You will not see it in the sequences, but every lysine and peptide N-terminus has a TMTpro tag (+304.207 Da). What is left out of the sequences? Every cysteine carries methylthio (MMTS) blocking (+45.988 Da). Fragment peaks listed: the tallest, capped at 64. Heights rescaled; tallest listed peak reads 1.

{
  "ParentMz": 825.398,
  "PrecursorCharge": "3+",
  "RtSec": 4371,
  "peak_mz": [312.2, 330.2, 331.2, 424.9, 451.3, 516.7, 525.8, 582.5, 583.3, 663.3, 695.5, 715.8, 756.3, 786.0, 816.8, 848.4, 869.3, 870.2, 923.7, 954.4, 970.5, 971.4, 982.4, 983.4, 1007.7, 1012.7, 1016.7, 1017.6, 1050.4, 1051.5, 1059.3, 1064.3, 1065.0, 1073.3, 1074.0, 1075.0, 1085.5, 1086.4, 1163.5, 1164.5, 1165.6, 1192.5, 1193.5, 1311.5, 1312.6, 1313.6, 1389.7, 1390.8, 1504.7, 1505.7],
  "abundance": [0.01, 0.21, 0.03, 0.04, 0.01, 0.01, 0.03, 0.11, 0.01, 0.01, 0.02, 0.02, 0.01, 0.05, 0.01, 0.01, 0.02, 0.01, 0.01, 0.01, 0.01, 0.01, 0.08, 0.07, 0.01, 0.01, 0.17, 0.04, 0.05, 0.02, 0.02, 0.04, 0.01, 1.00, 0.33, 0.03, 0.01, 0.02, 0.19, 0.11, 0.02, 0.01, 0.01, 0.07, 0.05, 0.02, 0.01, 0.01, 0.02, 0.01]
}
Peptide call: ATGEGGASDLPEDPDEDAIPIT
Estimated probability: 0.90
Runners-up: none found
Mods: only the fixed ones
Formula: C98[13C]7H165N23[15N]2O43
Theoretical neutral mass: 2473.1669 Da
Matched intensity: 67%
Source protein: E3 ubiquitin-protein ligase RNF113A (RNF113A, O15541)
Location: 322-343
Protein's organism: Homo sapiens
Residues whose order the peaks leave open: A1-A7, S8-D9, P11-E12, P14-A18, P20-T22
Assigned peaks: {"330.2": "y3", "424.9": "b7++", "525.8": "b9++", "582.5": "b10++", "1016.7": "b18++", "1050.4": "b9", "1051.5": "b9 isotope", "1073.3": "b19++", "1163.5": "b10", "1164.5": "b10 isotope", "1311.5": "y12", "1312.6": "y12 isotope", "1389.7": "b12", "1390.8": "b12 isotope", "1504.7": "b13", "1505.7": "b13 isotope"}

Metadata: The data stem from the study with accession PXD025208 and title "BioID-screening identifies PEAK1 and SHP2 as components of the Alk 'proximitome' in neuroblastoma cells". The sample material stems from Homo sapiens. Experimental condition: strain: neuroblastoma cell line expressing inducible ALK-BirA*; material: cells; extract: streptavidin pull-down of biotinylated proteins. Proteins were subjected to digestion with trypsin. Precursors were fragmented using CID; instrument: Orbitrap Fusion Lumos. The fragment scans are low resolution (about ±0.5 m/z).